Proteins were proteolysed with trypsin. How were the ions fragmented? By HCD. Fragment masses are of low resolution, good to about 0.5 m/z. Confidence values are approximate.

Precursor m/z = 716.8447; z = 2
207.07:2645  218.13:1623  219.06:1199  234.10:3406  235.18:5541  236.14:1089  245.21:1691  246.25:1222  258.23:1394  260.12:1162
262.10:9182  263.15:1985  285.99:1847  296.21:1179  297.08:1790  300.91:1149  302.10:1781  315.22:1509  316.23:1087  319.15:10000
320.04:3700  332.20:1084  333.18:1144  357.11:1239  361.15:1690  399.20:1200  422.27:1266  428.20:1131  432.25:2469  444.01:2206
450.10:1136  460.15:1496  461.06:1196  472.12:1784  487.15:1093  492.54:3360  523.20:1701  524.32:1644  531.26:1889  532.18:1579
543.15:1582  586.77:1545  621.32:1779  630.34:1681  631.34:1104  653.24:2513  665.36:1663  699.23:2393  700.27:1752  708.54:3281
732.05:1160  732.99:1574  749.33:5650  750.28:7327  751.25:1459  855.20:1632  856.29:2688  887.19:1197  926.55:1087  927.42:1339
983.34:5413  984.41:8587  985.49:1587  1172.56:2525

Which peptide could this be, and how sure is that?
- NFGMPHPEGYRK (prob. 99%)

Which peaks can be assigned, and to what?
523.20 [y(4)+] | 749.33 [y(6)+] | 983.34 [y(8)+] | 492.54 [y(8)++] | 262.10 [b(2)+] | 319.15 [b(3)+] | 450.10 [b(4)+] | 245.21 [b(2)-NH3+] | 302.10 [b(3)-NH3+] | 432.25 [b(4)-H2O+] | 234.10 [a(2)+] | 422.27 [a(4)+]